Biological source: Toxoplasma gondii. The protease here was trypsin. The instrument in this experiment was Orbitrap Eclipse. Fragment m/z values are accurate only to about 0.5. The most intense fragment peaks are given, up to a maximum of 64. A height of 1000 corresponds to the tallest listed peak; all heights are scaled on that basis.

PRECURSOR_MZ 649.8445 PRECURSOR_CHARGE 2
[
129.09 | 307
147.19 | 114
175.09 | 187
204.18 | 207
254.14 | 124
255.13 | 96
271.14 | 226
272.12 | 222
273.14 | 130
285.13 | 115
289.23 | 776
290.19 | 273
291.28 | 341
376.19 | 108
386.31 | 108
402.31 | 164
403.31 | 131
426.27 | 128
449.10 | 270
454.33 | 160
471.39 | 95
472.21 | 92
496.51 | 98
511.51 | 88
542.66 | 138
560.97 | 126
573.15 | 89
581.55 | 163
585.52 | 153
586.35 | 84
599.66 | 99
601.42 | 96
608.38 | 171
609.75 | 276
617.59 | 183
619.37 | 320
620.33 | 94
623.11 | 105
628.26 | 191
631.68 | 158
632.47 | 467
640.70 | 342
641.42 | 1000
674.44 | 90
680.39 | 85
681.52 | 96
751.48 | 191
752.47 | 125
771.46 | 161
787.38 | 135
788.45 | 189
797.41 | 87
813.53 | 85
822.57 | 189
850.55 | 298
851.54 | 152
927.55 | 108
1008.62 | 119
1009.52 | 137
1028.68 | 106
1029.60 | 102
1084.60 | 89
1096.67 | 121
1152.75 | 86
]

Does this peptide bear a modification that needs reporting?
No modifications to list.

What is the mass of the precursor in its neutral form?
That works out to 1297.674 Da: (m/z − 1.00728) × 2.

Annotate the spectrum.
147.19 y1 +K; 204.18 y2 +G; 291.28 y3 +S; 449.10 y5 +GT; 619.37 y7 +AV; 1028.68 y11; 271.14 b2 +NR; 680.39 b6; 751.48 b7 +A; 850.55 b8 +V; 1008.62 b10 +GT; 1152.75 b12 +SG; 129.09 y1-H2O; 601.42 y7-H2O; 254.14 b2-NH3; 640.70 precursor-H2O++; 620.33 y7 isotope; 851.54 b8 isotope

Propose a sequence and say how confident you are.
* NRPTPNAVGTSGK (99%)

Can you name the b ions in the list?
b2, b6, b7, b8, b10 and b12.

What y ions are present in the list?
y1, y2, y3, y5, y7 and y11.

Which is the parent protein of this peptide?
Uncharacterized protein (TGME49_263320, A0A125YZ15), residues 98 to 110.